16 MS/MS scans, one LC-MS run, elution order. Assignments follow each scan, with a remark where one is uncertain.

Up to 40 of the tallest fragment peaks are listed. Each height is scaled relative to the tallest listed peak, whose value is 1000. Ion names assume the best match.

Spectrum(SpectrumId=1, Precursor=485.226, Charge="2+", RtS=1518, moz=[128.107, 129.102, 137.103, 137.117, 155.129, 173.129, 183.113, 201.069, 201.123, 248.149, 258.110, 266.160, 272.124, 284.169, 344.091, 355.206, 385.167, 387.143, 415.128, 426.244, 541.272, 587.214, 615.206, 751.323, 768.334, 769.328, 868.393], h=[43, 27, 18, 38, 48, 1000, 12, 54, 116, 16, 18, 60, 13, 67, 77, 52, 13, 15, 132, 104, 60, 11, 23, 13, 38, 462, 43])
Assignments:
| m/z | ion |
|---|---|
| 155.129 | y1 +K[+8.0142] |
| 284.169 | y2 +E |
| 355.206 | y3 +A |
| 426.244 | y4 +A |
| 541.272 | y5 +D |
| 769.328 | y6 +C[+125.0477] |
| 385.167 | y6(2+) |
| 868.393 | y7 +V |
| 201.123 | b2 +TV |
| 137.117 | y1-18 |
| 266.160 | y2-18 |
| 751.323 | y6-18 |
| 183.113 | b2-18 |
| 173.129 | a2 |
| 258.110 | internal-DAA |
| 272.124 | internal-AAE |
| 344.091 | internal-C[+125.0477]D |
| 415.128 | internal-C[+125.0477]DA |
Ranked matches:
1) TVC[+125.0477]DAAEK[+8.0142]: good

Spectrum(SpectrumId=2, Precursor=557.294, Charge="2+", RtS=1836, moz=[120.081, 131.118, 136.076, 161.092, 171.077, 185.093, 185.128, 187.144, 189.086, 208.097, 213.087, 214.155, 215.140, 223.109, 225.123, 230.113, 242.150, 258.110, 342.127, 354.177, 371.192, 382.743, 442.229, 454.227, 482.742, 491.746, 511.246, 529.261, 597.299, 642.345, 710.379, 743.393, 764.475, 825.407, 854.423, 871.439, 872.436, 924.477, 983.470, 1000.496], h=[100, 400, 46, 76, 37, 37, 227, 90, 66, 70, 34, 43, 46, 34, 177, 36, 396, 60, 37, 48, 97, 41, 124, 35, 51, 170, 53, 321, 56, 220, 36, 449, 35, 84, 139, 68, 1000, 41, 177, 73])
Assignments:
| m/z | ion |
|---|---|
| 185.128 | y1 +R[+10.0083] |
| 442.229 | y4 +AAD |
| 529.261 | y5 +S |
| 642.345 | y6 +L |
| 872.436 | y8 +ET |
| 1000.496 | y9 +Q |
| 242.150 | b2 +LQ |
| 371.192 | b3 +E |
| 743.393 | b7 |
| 511.246 | y5-18 |
| 854.423 | y8-18 |
| 983.470 | y9-17 |
| 491.746 | y9-18(2+) |
| 225.123 | b2-17 |
| 454.227 | b4-18 |
| 214.155 | a2 |
| 187.144 | internal-TL-28 |
| 215.140 | internal-TL |
| 230.113 | internal-SAA |
| 258.110 | internal-QE |
Ranked matches:
1) LQETLSAADR[+10.0083]: firm
Modifications: a heavy SILAC label on R10
Explained intensity: 74%

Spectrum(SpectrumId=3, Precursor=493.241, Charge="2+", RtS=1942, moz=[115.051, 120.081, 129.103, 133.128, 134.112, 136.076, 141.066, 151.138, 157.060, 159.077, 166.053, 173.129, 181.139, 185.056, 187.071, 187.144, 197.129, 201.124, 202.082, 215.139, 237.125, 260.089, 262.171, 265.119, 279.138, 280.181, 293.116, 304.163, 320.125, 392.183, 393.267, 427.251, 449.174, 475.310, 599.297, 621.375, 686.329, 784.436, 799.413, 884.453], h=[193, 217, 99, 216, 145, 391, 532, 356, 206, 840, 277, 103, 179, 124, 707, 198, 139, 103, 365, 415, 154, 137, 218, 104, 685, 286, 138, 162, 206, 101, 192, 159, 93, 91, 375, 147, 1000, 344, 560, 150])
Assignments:
| m/z | ion |
|---|---|
| 151.138 | y1 +K[+4.0251] |
| 280.181 | y2 +E |
| 427.251 | y3 +F |
| 599.297 | y5 +GD |
| 686.329 | y6 +S |
| 799.413 | y7 +L |
| 187.071 | b2 +GE |
| 133.128 | y1-18 |
| 134.112 | y1-17 |
| 262.171 | y2-18 |
| 159.077 | a2 |
| 173.129 | internal-LS-28 |
| 201.124 | internal-LS |
| 260.089 | internal-SGD |
| 320.125 | internal-GDF |
| 120.081 | immonium F |
Ranked matches:
1) GELSGDFEK[+4.0251]: firm
Modifications: a SILAC label on K9
Explained intensity: 51%

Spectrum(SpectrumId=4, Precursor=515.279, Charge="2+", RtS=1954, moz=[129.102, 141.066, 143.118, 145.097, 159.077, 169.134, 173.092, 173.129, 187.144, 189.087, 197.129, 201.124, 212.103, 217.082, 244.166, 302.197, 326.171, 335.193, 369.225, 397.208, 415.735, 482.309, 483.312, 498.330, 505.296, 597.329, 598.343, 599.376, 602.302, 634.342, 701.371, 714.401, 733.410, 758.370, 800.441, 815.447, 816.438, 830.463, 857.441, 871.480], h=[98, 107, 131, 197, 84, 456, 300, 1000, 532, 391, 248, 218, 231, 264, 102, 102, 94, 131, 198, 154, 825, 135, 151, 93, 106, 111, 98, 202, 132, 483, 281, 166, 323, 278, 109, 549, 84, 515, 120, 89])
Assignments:
| m/z | ion |
|---|---|
| 302.197 | y2 +FK[+8.0142] |
| 602.302 | y5 +NGE |
| 701.371 | y6 +V |
| 800.441 | y7 +V |
| 871.480 | y8 +A |
| 159.077 | b2 +GT |
| 141.066 | b2-18 |
| 212.103 | b3-18 |
Ranked matches:
1) GTAVVNGEFK[+8.0142]: good
Modifications: a heavy SILAC label on K10
Explained intensity: 11%

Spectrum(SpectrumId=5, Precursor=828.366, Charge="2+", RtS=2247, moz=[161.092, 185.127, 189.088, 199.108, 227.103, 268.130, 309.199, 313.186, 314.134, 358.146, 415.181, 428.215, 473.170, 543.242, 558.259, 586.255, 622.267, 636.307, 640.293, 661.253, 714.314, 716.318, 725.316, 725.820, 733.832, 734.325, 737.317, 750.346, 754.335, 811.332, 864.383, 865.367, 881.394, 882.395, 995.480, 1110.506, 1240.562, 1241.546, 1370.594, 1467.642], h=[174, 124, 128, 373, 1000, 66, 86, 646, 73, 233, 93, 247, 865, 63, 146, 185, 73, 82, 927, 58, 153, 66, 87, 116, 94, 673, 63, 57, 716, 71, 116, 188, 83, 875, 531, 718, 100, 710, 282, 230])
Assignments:
| m/z | ion |
|---|---|
| 185.127 | y1 +R[+10.0083] |
| 313.186 | y3 +GA |
| 428.215 | y4 +D |
| 543.242 | y5 +D |
| 640.293 | y6 +P |
| 754.335 | y7 +N |
| 882.395 | y8 +Q |
| 995.480 | y9 +I |
| 1110.506 | y10 +D |
| 1241.546 | y11 +M |
| 1370.594 | y12 +E |
| 1467.642 | y13 +P |
| 734.325 | y13(2+) |
| 189.088 | b2 +TS |
| 415.181 | b4 +PE |
| 661.253 | b6 +MD |
| 864.383 | y8-18 |
| 865.367 | y8-17 |
| 725.316 | y13-18(2+) |
| 268.130 | b3-18 |
| 161.092 | a2 |
| 199.108 | internal-PE-28 |
| 227.103 | internal-PE |
| 314.134 | internal-SPE |
| 358.146 | internal-PEM |
| 473.170 | internal-PEMD |
| 586.255 | internal-PEMDI |
| 714.314 | internal-PEMDIQ |
| 725.820 | y13-18(2+) isotope |
Ranked matches:
1) TSPEMDIQNPDDGAR[+10.0083]: firm
Modifications: a heavy SILAC label on R15
Explained intensity: 92%

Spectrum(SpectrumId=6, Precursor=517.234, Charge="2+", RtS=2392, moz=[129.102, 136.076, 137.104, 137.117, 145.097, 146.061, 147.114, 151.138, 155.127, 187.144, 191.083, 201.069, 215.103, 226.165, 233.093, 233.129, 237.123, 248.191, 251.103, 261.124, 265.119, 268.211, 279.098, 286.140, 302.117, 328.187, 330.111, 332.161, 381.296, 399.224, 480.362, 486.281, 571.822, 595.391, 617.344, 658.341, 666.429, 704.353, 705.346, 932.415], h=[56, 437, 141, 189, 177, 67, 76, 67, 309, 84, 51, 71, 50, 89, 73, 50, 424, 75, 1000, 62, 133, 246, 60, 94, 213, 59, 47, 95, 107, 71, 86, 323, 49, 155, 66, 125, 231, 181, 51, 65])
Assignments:
| m/z | ion |
|---|---|
| 155.127 | y1 +K[+8.0142] |
| 226.165 | y2 +A |
| 486.281 | y4 +PY |
| 704.353 | y6 +SM |
| 932.415 | y7 +C[+125.0477] |
| 330.111 | b2 +TC[+125.0477] |
| 137.117 | y1-18 |
| 302.117 | a2 |
| 332.161 | internal-PYA |
| 136.076 | immonium Y |
Ranked matches:
1) TC[+125.0477]SMPYAK[+8.0142]: fair

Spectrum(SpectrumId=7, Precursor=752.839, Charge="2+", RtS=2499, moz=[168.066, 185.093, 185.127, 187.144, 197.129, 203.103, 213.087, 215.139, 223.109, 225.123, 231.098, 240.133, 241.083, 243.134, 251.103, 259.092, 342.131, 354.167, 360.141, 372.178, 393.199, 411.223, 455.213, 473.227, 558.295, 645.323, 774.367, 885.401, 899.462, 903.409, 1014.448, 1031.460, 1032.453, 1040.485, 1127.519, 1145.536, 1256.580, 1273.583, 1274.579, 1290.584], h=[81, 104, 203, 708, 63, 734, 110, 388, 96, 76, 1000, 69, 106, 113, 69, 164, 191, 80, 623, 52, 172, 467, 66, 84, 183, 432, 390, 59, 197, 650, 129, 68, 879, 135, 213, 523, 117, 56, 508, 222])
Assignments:
| m/z | ion |
|---|---|
| 185.127 | y1 +R[+10.0083] |
| 411.223 | y3 +PE |
| 558.295 | y4 +F |
| 645.323 | y5 +S |
| 774.367 | y6 +E |
| 903.409 | y7 +E |
| 1032.453 | y8 +E |
| 1145.536 | y9 +L |
| 1274.579 | y10 +E |
| 231.098 | b2 +TE |
| 360.141 | b3 +E |
| 473.227 | b4 +L |
| 885.401 | y7-18 |
| 1014.448 | y8-18 |
| 1127.519 | y9-18 |
| 1256.580 | y10-18 |
| 213.087 | b2-18 |
| 342.131 | b3-18 |
| 455.213 | b4-18 |
| 203.103 | a2 |
| 215.139 | internal-EL-28 |
| 225.123 | internal-EL-18 |
| 241.083 | internal-EE-18 |
| 243.134 | internal-EL |
| 259.092 | internal-EE |
| 354.167 | internal-EEL-18 |
| 372.178 | internal-EEL |
Ranked matches:
1) TEELEEESFPER[+10.0083]: firm
Modifications: a heavy SILAC label on R12
Explained intensity: 81%

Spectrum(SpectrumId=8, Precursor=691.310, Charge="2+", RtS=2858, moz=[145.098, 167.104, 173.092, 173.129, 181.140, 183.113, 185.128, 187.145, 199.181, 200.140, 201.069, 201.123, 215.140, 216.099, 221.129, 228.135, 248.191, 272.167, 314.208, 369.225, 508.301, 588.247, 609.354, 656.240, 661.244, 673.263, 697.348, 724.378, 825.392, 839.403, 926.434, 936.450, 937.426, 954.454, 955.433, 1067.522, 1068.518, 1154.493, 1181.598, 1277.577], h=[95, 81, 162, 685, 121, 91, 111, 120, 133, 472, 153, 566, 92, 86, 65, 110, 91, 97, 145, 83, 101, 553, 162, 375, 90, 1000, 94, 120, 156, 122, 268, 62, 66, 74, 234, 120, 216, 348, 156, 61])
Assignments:
| m/z | ion |
|---|---|
| 181.140 | y1 +R[+6.0201] |
| 508.301 | y4 +PMV |
| 609.354 | y5 +T |
| 724.378 | y6 +D |
| 839.403 | y7 +D |
| 926.434 | y8 +S |
| 1154.493 | y9 +C[+125.0477] |
| 228.135 | b2 +NL |
| 200.140 | a2 |
Ranked matches:
1) NLC[+125.0477]SDDTPMVR[+6.0201]: good

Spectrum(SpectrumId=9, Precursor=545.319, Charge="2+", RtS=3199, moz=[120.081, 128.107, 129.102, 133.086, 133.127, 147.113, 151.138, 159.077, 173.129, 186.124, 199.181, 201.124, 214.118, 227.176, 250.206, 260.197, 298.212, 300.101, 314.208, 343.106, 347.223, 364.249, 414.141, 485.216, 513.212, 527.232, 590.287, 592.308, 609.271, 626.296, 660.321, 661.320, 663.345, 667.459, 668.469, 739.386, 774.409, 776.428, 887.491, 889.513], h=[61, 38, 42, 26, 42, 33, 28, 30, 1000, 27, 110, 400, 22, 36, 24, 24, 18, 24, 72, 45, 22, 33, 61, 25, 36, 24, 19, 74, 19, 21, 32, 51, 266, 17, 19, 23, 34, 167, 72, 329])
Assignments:
| m/z | ion |
|---|---|
| 151.138 | y1 +K[+4.0251] |
| 250.206 | y2 +V |
| 364.249 | y3 +N |
| 592.308 | y4 +C[+125.0477] |
| 663.345 | y5 +A |
| 776.428 | y6 +I |
| 889.513 | y7 +L |
| 201.124 | b2 +TV |
| 314.208 | b3 +L |
| 133.127 | y1-18 |
| 347.223 | y3-17 |
| 173.129 | a2 |
| 186.124 | internal-NV-28 |
| 199.181 | internal-LI-28 |
| 214.118 | internal-NV |
| 227.176 | internal-LI |
| 298.212 | internal-LIA |
| 300.101 | internal-AC[+125.0477] |
| 343.106 | internal-C[+125.0477]N |
| 414.141 | internal-AC[+125.0477]N |
| 513.212 | internal-AC[+125.0477]NV |
| 527.232 | internal-IAC[+125.0477]N |
Ranked matches:
1) TVLIAC[+125.0477]NVK[+4.0251]: good

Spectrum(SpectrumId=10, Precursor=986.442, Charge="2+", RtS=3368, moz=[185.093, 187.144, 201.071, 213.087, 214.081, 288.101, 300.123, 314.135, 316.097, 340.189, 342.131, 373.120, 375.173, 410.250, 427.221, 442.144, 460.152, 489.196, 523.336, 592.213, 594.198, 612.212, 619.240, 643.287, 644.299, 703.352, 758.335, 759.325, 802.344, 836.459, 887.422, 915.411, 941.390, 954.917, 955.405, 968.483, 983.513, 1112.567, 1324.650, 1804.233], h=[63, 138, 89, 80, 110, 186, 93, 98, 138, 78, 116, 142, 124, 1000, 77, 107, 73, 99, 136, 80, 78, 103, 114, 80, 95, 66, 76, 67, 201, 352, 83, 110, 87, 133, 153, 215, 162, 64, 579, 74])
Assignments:
| m/z | ion |
|---|---|
| 410.250 | y4 |
| 523.336 | y5 +I |
| 836.459 | y8 +PTD |
| 1112.567 | y10 +EF |
| 1324.650 | y12 +PD |
| 316.097 | b2 +SC[+125.0477] |
| 373.120 | b3 +G |
| 460.152 | b4 +S |
| 442.144 | b4-18 |
| 288.101 | a2 |
| 185.093 | internal-PD-28 |
| 213.087 | internal-PD |
| 314.135 | internal-TPD |
| 342.131 | internal-PDE |
| 427.221 | internal-PTDI |
| 489.196 | internal-PDEF |
Ranked matches:
1) SC[+125.0477]GSSTPDEFPTDIPGTK[+8.0142]: good

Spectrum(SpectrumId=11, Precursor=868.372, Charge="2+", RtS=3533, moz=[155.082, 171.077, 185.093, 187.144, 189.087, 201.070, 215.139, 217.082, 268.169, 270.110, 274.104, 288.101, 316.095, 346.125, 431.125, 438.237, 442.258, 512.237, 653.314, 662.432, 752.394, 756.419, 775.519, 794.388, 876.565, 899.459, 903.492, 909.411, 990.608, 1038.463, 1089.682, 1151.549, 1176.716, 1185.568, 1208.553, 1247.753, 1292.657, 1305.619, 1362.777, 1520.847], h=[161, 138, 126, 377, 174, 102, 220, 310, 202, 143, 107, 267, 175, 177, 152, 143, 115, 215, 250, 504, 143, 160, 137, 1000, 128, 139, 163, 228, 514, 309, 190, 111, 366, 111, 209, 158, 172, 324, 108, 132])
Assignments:
| m/z | ion |
|---|---|
| 794.388 | y6 |
| 909.411 | y7 +D |
| 1038.463 | y8 +E |
| 1151.549 | y9 +L |
| 1208.553 | y10 +G |
| 1305.619 | y11 +P |
| 653.314 | y11(2+) |
| 316.095 | b2 +SC[+125.0477] |
| 431.125 | b3 +D |
| 288.101 | a2 |
| 268.169 | internal-PGL |
| 270.110 | internal-DPG |
| 512.237 | internal-PGLED |
Ranked matches:
1) SC[+125.0477]DPGLEDPC[+125.0477]GLNR[+10.0083]: good

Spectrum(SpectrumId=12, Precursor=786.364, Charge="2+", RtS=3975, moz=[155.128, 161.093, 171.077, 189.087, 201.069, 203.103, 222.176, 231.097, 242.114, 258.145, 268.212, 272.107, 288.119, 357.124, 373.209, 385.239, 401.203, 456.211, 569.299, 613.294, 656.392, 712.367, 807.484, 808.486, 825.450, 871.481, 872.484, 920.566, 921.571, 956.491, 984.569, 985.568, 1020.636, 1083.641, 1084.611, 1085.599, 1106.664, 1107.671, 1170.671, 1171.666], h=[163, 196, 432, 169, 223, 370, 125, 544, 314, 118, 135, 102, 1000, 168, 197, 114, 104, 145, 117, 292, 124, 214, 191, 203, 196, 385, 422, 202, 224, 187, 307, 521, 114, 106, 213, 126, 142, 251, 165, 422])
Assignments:
| m/z | ion |
|---|---|
| 222.176 | y2 +AK[+4.0251] |
| 385.239 | y3 +Y |
| 613.294 | y4 +C[+125.0477] |
| 712.367 | y5 +V |
| 825.450 | y6 +L |
| 956.491 | y7 +M |
| 189.087 | b2 +ST |
| 171.077 | b2-18 |
| 242.114 | b3-18 |
| 161.093 | a2 |
Ranked matches:
1) STAC[+125.0477]QMLVC[+125.0477]YAK[+4.0251]: good

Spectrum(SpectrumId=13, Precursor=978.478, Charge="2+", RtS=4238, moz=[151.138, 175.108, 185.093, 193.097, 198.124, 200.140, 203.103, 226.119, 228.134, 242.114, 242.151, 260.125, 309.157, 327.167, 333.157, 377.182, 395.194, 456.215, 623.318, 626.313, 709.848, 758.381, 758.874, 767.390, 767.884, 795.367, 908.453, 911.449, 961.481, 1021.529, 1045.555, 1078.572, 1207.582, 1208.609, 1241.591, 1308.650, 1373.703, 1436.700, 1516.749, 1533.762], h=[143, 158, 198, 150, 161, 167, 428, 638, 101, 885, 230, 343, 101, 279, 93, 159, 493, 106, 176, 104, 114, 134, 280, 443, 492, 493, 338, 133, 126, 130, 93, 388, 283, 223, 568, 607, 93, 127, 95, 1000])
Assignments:
| m/z | ion |
|---|---|
| 151.138 | y1 +K[+4.0251] |
| 623.318 | y4 +C[+125.0477]ML |
| 795.367 | y6 +GD |
| 908.453 | y7 +L |
| 1021.529 | y8 +L |
| 1078.572 | y9 +G |
| 1308.650 | y11 +TE |
| 1436.700 | y12 +Q |
| 1533.762 | y13 +P |
| 767.390 | y13(2+) |
| 203.103 | b2 +TT |
| 260.125 | b3 +G |
| 709.848 | y12-18(2+) |
| 1516.749 | y13-17 |
| 758.381 | y13-18(2+) |
| 758.874 | y13-17(2+) |
| 185.093 | b2-18 |
| 242.114 | b3-18 |
| 175.108 | a2 |
| 198.124 | internal-PQ-28 |
| 226.119 | internal-PQ |
| 309.157 | internal-PQT-18 |
| 327.167 | internal-PQT |
| 626.313 | internal-PQTEGL |
Ranked matches:
1) TTGYPQTEGLLGDC[+125.0477]MLK[+4.0251]: good

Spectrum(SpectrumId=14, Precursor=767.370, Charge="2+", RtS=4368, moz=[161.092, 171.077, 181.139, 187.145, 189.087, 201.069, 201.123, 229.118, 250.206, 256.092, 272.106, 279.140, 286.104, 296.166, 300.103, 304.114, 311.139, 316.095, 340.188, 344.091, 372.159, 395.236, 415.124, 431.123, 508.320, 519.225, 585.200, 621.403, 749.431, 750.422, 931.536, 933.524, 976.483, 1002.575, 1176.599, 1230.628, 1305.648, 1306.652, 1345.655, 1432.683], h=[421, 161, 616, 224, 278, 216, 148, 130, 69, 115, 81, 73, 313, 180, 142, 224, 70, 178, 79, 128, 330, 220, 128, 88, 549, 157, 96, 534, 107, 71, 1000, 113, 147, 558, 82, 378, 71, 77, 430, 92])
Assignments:
| m/z | ion |
|---|---|
| 181.139 | y1 +R[+6.0201] |
| 296.166 | y2 +D |
| 395.236 | y3 +V |
| 508.320 | y4 +L |
| 621.403 | y5 +I |
| 931.536 | y7 +YF |
| 1002.575 | y8 +A |
| 1230.628 | y9 +C[+125.0477] |
| 1345.655 | y10 +D |
| 1432.683 | y11 +S |
| 189.087 | b2 +TS |
| 304.114 | b3 +D |
| 279.140 | y2-17 |
| 171.077 | b2-18 |
| 286.104 | b3-18 |
| 585.200 | b5-18 |
| 161.092 | a2 |
| 272.106 | internal-C[+125.0477]A-28 |
| 300.103 | internal-C[+125.0477]A |
| 311.139 | internal-YF |
| 316.095 | internal-DC[+125.0477]-28 |
| 344.091 | internal-DC[+125.0477] |
| 431.123 | internal-SDC[+125.0477] |
Ranked matches:
1) TSDC[+125.0477]AYFILVDR[+6.0201]: good

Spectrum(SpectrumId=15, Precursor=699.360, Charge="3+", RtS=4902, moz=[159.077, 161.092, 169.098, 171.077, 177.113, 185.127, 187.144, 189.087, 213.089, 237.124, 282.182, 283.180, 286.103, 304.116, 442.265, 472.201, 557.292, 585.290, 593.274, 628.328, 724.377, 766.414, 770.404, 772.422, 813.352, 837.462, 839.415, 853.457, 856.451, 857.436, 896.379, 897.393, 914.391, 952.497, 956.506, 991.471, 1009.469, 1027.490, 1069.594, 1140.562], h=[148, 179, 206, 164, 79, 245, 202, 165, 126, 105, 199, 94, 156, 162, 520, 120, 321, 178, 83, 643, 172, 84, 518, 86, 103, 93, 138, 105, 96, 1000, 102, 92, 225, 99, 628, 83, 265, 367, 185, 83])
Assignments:
| m/z | ion |
|---|---|
| 185.127 | y1 +R[+10.0083] |
| 442.265 | y4 +SAV |
| 557.292 | y5 +D |
| 628.328 | y6 +A |
| 770.404 | y8 +AA |
| 857.436 | y9 +S |
| 956.506 | y10 +V |
| 1069.594 | y11 +I |
| 189.087 | b2 +TS |
| 304.116 | b3 +D |
| 472.201 | b5 +PA |
| 585.290 | b6 +L |
| 813.352 | b7 +C[+125.0477] |
| 914.391 | b8 +T |
| 1027.490 | b9 +L |
| 1140.562 | b10 +I |
| 839.415 | y9-18 |
| 171.077 | b2-18 |
| 286.103 | b3-18 |
| 896.379 | b8-18 |
| 1009.469 | b9-18 |
| 161.092 | a2 |
| 159.077 | internal-SA |
| 169.098 | internal-PA |
| 213.089 | internal-DP |
| 282.182 | internal-PAL |
Ranked matches:
1) TSDPALC[+125.0477]TLIVSAAADSAVR[+10.0083]: good

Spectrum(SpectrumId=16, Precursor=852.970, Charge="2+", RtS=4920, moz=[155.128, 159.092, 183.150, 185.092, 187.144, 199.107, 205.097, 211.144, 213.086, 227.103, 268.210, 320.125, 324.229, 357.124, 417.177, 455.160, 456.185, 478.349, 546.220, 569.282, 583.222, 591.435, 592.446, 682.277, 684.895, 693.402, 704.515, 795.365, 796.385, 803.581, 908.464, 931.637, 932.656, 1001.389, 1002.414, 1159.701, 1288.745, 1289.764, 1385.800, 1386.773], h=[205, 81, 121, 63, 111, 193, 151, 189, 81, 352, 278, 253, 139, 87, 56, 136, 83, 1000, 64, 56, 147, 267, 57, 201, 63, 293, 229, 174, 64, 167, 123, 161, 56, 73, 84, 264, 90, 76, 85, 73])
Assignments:
| m/z | ion |
|---|---|
| 155.128 | y1 +K[+8.0142] |
| 268.210 | y2 +L |
| 478.349 | y4 +PL |
| 591.435 | y5 +L |
| 704.515 | y6 +I |
| 803.581 | y7 +V |
| 931.637 | y8 +Q |
| 1159.701 | y9 +C[+125.0477] |
| 1288.745 | y10 +E |
| 1385.800 | y11 +P |
| 693.402 | y11(2+) |
| 205.097 | b2 +FG |
| 320.125 | b3 +D |
| 417.177 | b4 +P |
| 546.220 | b5 +E |
| 684.895 | y11-17(2+) |
| 183.150 | internal-LP-28 |
| 185.092 | internal-DP-28 |
| 199.107 | internal-PE-28 |
| 211.144 | internal-LP |
| 213.086 | internal-DP |
| 227.103 | internal-PE |
| 324.229 | internal-ILP |
| 357.124 | internal-C[+125.0477]Q |
| 455.160 | internal-PEC[+125.0477] |
| 583.222 | internal-PEC[+125.0477]Q |
Ranked matches:
1) FGDPEC[+125.0477]QVILPLLK[+8.0142]: good

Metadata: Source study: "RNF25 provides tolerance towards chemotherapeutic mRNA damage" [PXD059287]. Sample: Homo sapiens. Conditions of this sample: strain: HAP1; material: cells; dose: 5 µM; time: 4 hours; extract: diGly (ubiquitin remnant) peptide enrichment. Digestion of the proteins employed trypsin. These are HCD spectra acquired on Q Exactive Plus.